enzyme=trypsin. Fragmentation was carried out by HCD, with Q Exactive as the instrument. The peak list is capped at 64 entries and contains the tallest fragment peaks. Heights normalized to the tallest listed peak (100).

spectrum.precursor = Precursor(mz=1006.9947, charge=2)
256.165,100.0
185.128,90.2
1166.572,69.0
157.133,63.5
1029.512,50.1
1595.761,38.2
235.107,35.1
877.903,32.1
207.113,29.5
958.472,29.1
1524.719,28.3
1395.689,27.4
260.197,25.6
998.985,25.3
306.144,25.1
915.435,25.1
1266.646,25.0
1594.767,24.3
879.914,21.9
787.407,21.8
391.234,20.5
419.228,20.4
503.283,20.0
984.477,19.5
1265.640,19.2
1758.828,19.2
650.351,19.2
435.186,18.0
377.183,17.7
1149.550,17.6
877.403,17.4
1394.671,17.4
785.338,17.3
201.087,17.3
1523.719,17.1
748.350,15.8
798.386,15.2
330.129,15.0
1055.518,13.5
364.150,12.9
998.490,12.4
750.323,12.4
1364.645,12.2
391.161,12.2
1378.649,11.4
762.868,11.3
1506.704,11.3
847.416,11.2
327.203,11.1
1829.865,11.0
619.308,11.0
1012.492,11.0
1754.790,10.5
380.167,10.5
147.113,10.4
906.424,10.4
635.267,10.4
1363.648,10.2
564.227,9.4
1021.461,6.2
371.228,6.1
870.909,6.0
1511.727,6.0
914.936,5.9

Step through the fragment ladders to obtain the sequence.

The uncharged mass of the precursor at m/z 1006.9947 (2+) is 2011.975 Da.

y ladder, read from the C-terminal end, beginning with water plus a proton (19.018):
y1 147.113: +128.095 = K
y2 260.197: +113.084 = L/I
y4 503.283: +243.086 = a gap (could be D + Q, or E + N, or G + W, in either order)
y5 650.351: +147.068 = F
y6 787.407: +137.056 = H
y8 958.472: +171.065 = a gap (could be G + N, in either order)
y9 1029.512: +71.040 = A
y10 1166.572: +137.060 = H
y11 1265.640: +99.068 = V
y12 1394.671: +129.031 = possibly E
y13 1523.719: +129.048 = E
y14 1594.767: +71.048 = A
The last y ion falls 418.22 short of MH+, which corresponds to a gap, left open

The b ions, taken from the N-terminus, build up from a proton (1.007):
b2 185.128: +184.121 = a gap (could be A + L/I, in either order)
b3 256.165: +71.037 = A
b4 419.228: +163.063 = Y
b6 619.308: +200.080 = a gap (could be A + E, in either order)
b7 748.350: +129.042 = possibly E
b8 847.416: +99.066 = V
b9 984.477: +137.061 = H
b10 1055.518: +71.041 = A
b 1363.648: +308.130 = a gap, left open

Together the steps give {184.121}AYAE{129.042}VHA{171.065}HF{243.086}LK, with each open stretch written as its mass. Read L as L or I.

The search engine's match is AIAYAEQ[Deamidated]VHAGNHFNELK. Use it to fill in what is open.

The gap of 184.121 is AI, calculated 184.121.
The gap of 129.042 is Q[Deamidated], calculated 129.043.
The gap of 171.065 is GN, calculated 171.064.
The gap of 243.086 is NE, calculated 243.086.
The peptide's calculated mass is 2011.975 Da.

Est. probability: 0.99
Assignments:
y1: 147.113
y2: 260.197
y4: 503.283
y5: 650.351
y6: 787.407
y8: 958.472
y9: 1029.512
y10: 1166.572
y11: 1265.640
y12: 1394.671
y13: 1523.719
y14: 1594.767
y16 2+: 914.936
b2: 185.128
b3: 256.165
b4: 419.228
b6: 619.308
b7: 748.350
b8: 847.416
b9: 984.477
b10: 1055.518
b13: 1363.648
b16 2+: 877.403
y3-H2O: 371.228
y9-NH3: 1012.492
y10-NH3: 1149.550
y13-NH3: 1506.704
y15-NH3 2+: 870.909
y16-NH3 2+: 906.424
a2: 157.133
a4: 391.234
prec-NH3 2+: 998.490
internal AE: 201.087
internal AY-CO: 207.113
internal AY: 235.107
internal AYA: 306.144
internal AEQ[Deamidated]: 330.129
internal YAE: 364.150
internal HAGN: 380.167
internal FNE: 391.161
internal AYAE: 435.186
b16 2+ 13C: 877.903
prec-NH3 2+ 13C: 998.985
y11 13C: 1266.646
b13 13C: 1364.645
y13 13C: 1524.719
y14 13C: 1595.761